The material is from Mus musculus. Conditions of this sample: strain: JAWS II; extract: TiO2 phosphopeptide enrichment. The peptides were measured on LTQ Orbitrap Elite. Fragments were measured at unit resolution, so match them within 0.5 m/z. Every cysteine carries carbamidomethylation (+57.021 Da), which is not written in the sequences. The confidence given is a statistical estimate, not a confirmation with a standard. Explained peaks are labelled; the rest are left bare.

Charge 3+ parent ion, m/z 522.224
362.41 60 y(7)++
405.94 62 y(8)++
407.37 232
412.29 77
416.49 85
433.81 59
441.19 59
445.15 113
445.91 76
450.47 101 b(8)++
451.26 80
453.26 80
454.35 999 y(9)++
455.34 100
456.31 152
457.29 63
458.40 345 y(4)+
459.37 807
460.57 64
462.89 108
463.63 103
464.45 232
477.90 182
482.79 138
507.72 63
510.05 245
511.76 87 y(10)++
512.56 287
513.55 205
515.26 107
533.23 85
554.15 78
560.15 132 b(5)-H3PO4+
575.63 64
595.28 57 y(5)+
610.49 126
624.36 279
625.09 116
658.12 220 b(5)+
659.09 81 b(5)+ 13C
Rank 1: SCS[Phospho]KDPSGAHPSVR
Confidence: moderate, 80%
Alternative assignments: S[Phospho]CSKDPSGAHPSVR (very low, 15%)
Protein's organism: Mus musculus
Measured neutral mass: 1563.650 Da